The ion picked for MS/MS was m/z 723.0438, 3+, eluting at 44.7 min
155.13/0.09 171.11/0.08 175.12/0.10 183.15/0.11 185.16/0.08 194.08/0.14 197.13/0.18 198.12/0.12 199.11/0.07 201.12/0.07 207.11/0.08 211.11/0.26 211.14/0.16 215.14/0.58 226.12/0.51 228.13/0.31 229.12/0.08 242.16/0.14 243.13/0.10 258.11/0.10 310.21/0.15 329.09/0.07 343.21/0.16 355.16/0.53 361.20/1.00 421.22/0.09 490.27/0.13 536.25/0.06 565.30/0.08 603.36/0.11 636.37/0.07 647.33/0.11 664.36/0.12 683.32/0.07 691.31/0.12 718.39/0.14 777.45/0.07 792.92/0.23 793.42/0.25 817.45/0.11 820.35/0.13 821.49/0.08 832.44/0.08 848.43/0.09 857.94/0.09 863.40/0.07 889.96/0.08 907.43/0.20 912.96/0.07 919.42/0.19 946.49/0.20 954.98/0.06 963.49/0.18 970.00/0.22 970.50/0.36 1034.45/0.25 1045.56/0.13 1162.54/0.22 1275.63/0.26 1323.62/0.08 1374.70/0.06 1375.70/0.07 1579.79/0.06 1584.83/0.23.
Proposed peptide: VQPQEPLVLKDVENTDWR at M+1
Conf.: good, 90%
Mods: none; Chemical formula: C96H152N26O31; Backbone bonds with an ion: 11 of 17; Protein match: Kunitz-type protease inhibitor 1 (SPINT1, O43278); Residues: 173-190; Protein's organism: Homo sapiens; Precursor neutral mass: 2166.110 Da (M+1 peak); Order taken from the database: V1-Q2, P3-E5, P6-L7, N14-D16
Marked peaks:
175.12: y1
361.20: y2
691.31: y5
820.35: y6
919.42: y7
1034.45: y8
1162.54: y9
1275.63: y10
1374.70: y11
1584.83: y13
792.92: y13++
970.00: y16++
228.13: b2
848.43: y14-H2O++
912.96: y15-NH3++
211.11: b2-NH3
310.21: internal-PLV
355.16: internal-PQE
565.30: internal-PQEPL
664.36: internal-PQEPLV
793.42: y13++ M+1
970.50: y16++ M+1
1375.70: y11 M+1

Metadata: This one is from Homo sapiens. Conditions of this sample: strain: MDA-MB-231; material: conditioned medium (secretome); method: SILAC, Q Exactive. The proteins had been digested by trypsin. The fragmentation method was HCD.